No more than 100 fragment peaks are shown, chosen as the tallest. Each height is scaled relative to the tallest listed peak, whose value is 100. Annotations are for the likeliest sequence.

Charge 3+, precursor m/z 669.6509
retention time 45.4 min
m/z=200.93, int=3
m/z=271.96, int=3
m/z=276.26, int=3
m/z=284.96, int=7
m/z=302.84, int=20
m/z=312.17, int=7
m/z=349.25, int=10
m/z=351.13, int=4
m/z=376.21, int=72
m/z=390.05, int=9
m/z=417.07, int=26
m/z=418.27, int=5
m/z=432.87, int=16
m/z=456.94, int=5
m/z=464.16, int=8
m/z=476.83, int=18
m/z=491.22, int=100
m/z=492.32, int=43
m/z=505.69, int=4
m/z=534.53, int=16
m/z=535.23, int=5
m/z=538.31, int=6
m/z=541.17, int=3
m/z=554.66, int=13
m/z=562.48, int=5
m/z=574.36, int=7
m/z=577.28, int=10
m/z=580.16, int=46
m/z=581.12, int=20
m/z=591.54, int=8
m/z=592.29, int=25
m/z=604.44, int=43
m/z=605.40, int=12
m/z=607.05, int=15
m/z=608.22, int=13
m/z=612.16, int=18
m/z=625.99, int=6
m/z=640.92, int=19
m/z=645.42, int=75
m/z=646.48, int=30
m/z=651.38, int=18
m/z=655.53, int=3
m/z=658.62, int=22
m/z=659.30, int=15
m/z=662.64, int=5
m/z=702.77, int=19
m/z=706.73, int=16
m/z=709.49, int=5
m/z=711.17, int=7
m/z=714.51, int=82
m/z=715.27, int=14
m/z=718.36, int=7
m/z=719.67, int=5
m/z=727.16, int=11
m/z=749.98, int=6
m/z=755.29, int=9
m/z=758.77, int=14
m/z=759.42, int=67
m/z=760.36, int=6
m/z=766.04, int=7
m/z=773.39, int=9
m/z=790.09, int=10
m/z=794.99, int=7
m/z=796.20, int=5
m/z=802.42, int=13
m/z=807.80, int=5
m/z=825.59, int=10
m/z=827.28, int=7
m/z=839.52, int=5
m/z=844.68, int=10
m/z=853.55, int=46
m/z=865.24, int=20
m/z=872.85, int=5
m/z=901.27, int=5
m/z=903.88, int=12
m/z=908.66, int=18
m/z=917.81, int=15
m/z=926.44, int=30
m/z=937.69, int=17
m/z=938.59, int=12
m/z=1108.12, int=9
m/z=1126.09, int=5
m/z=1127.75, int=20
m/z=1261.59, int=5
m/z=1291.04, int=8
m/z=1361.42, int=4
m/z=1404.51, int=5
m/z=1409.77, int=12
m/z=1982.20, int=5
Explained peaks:
491.22: y2
714.51: y10++
645.42: b10++
376.21: y1
580.16: b4
492.32: y2 isotope
604.44: y3
926.44: b7
417.07: b3
302.84: y3++
581.12: b4 isotope
702.77: b11++
640.92: y9++
476.83: y6++
917.81: y13++
758.77: b12++
554.66: b9-H2O++
605.40: y3 isotope
727.16: b5
577.28: y8++
464.16: b7++
284.96: b2-H2O
718.36: y4
827.28: a6
749.98: b12-H2O++
418.27: b3 isotope
541.17: y7++
Top hit: (ac)-MENYFQAEAYNLDK(tmt)
Posterior probability: 0.99
Next best: none
Modifications: acetylation on the N-terminus and a TMT 6/10/11-plex tag on K14; Calculated mass: 2005.9294 Da; Precursor error: +0.7 ppm; Intensity explained: 51%; Bonds covered: 11 of 13; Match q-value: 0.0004; Neutral mass: 2005.931 Da; Stretches of unproven order: E2-N3, A9-Y10

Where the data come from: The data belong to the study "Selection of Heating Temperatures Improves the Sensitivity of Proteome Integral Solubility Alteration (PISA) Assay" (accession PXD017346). Origin (species): Homo sapiens. Recorded for this sample: material: cell line lysate. The sample was digested using trypsin. The mass spectrometer used was Orbitrap Fusion, with CID as the fragmentation method. Expect fragment mass errors of up to 0.5 m/z.